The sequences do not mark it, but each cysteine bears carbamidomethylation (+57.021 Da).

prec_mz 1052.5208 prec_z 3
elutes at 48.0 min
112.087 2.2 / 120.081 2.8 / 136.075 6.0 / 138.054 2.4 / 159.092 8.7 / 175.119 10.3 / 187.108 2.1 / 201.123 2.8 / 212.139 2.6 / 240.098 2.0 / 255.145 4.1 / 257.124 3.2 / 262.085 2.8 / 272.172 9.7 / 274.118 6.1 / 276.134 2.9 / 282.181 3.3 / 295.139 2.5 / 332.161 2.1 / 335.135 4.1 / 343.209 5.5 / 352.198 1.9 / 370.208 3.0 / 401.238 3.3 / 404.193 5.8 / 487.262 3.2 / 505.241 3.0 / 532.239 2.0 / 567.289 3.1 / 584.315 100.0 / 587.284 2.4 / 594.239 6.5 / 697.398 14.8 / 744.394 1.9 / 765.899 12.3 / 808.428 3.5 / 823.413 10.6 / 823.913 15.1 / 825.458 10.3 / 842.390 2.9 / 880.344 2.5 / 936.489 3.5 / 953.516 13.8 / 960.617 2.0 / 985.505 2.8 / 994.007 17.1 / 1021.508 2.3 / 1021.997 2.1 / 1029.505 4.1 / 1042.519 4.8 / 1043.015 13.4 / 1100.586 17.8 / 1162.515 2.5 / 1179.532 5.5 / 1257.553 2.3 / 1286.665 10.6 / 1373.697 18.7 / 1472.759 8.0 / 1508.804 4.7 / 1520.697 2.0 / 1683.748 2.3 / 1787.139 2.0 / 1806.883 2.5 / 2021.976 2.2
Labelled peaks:
mz,ion
175.119,y1 +R
272.172,y2 +P
343.209,y3 +A
487.262,y5 +GS
584.315,y6 +P
697.398,y7 +I
825.458,y8 +Q
953.516,y9 +Q
1100.586,y10 +F
1286.665,y11 +W
1373.697,y12 +S
1472.759,y13 +V
1806.883,y16 +GNY
187.108,b2 +VS
401.238,b4 +IT
1179.532,b12
1520.697,b16
255.145,y2-NH3
567.289,y6-NH3
808.428,y8-NH3
936.489,y9-NH3
282.181,b3-H2O
1162.515,b12-NH3
201.123,internal-SI
257.124,internal-QQ
262.085,internal-TC
274.118,internal-SW
276.134,internal-FQ
335.135,internal-GNY
370.208,internal-QQI
404.193,internal-FQQ
112.087,immonium R-NH3
120.081,immonium F
136.075,immonium Y
159.092,immonium W
Sequences that fit:
- VSITCSGSSSNVGLGNYVSWFQQIPGSAPR (confidence 0.90)
Modified residues: only the fixed ones
Calculated monoisotopic mass: 3154.5142 Da
Matched intensity: 70%
Backbone bonds with an ion: 17 of 29
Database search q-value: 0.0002
Stretches of unproven order: V1-S2, I3-T4, C5-V12, G13-L14, G15-N16, G26-S27

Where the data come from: Proteins were subjected to digestion with trypsin. Data acquired on Q Exactive.